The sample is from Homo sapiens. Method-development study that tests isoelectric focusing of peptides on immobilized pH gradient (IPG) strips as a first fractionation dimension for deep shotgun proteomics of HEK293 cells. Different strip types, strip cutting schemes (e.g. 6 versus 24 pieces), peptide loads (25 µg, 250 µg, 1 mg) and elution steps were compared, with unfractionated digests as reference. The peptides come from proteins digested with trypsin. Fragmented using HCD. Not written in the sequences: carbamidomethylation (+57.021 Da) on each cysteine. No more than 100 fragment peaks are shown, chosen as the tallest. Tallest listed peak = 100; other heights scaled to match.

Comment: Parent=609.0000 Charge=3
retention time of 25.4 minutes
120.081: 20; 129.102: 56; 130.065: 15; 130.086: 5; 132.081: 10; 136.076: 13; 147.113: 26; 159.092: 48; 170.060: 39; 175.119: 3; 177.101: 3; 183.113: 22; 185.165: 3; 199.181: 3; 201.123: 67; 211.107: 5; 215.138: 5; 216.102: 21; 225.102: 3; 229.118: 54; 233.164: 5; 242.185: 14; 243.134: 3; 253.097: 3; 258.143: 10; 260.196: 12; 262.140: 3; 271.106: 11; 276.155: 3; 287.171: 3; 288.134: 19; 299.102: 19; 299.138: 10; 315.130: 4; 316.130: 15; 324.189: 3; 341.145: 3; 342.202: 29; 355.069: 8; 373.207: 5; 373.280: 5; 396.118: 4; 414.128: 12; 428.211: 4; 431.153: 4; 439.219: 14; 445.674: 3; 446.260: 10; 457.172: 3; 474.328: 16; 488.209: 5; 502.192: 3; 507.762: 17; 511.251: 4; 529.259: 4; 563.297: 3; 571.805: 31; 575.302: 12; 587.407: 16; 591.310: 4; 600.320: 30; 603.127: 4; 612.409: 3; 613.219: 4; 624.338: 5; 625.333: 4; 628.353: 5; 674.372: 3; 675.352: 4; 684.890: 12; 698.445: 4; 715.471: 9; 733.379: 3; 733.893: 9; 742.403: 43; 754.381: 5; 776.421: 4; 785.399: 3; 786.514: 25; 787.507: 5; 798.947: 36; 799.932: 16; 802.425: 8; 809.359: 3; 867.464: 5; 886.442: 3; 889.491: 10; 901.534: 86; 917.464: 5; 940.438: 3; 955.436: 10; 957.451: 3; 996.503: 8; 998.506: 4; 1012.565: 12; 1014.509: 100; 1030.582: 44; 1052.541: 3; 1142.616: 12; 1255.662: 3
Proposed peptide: EVIDLLKPDQVEGIQ(deam)K
Match confidence: 90%
Theoretical neutral mass: 1823.9880 Da
Intensity explained: 43%
Bonds covered: 13 of 15
Taxon: Homo sapiens
Neutral mass: 1823.978 Da
Fragment ions: 129.102 [y1-18], 130.086 [y1-17], 147.113 [y1], 201.123 [a2], 211.107 [b2-18], 229.118 [b2], 258.143 [y2-18], 276.155 [y2], 324.189 [b3-18], 341.145 [int PDQ], 342.202 [b3], 439.219 [b4-18], 446.260 [y4], 507.762 [y9(2+)], 563.297 [y10-17(2+)], 571.805 [y10(2+)], 575.302 [y5], 628.353 [y11(2+)], 674.372 [y6], 684.890 [y12(2+)], 733.893 [y13-17(2+)], 742.403 [y13(2+)], 785.399 [y7-17], 798.947 [y14(2+)], 802.425 [y7], 917.464 [y8], 996.503 [y9-18], 1014.509 [y9]